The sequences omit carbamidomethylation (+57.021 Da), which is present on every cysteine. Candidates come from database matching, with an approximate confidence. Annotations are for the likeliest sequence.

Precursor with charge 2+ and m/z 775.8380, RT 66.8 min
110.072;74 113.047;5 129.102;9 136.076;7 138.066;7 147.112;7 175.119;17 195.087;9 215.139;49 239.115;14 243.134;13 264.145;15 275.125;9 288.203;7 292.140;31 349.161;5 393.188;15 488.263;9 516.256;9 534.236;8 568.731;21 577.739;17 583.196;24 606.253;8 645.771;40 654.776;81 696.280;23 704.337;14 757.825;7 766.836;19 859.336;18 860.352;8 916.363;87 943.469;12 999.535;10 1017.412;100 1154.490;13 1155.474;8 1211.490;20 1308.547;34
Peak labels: -
Ranking: unknown
Neutral mass: 1549.661 Da

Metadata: The sample was prepared from Mus musculus. The sample: material: whole brain lysate immunoprecipitate; treatment: anti-Gαo IP, GDP; dose: 100 µM nucleotide; extract: gel plug in-gel tryptic digest. The proteins had been digested by trypsin. Acquired on Q Exactive Plus with HCD.